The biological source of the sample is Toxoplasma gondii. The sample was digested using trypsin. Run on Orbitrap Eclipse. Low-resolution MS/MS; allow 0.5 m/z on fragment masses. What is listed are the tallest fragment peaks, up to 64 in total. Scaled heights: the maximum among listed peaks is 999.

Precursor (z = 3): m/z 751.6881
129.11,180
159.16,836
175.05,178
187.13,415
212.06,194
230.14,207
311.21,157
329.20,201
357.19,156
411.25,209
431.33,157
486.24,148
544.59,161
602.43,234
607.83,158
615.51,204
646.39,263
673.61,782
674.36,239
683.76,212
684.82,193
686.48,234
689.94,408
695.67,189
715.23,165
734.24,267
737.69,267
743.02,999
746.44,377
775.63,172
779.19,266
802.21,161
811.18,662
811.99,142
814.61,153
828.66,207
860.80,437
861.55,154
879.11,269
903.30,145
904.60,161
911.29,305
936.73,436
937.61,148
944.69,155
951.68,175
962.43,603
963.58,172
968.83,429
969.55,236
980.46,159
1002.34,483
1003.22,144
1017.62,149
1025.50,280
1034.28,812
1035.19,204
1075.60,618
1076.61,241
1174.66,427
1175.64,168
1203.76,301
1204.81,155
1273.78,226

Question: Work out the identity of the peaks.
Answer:
175.05,y1
431.33,y4
615.51,y6
686.48,y7
814.61,y8
951.68,y9
746.44,y13^2
811.18,y14^2
860.80,y15^2
911.29,y16^2
607.83,y16^3
968.83,y17^2
1034.28,y18^2
689.94,y18^3
187.13,b2
159.16,a2
544.59,y10^2 or y5

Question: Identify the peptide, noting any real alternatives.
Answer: SVMDTVEQM(+15.99)QHHQAAIAANR
Match confidence: confident, 99%
Competing matches: none

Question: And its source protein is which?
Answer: Uncharacterized protein (TGME49_236950, A0A125YVX5), residues 13 to 32.

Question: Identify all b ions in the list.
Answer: b2.

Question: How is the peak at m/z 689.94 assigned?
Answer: m/z 689.94 is identified as y18^3, representing the last 18 residues (MDTVEQMQHHQAAIAANR), charge 3+.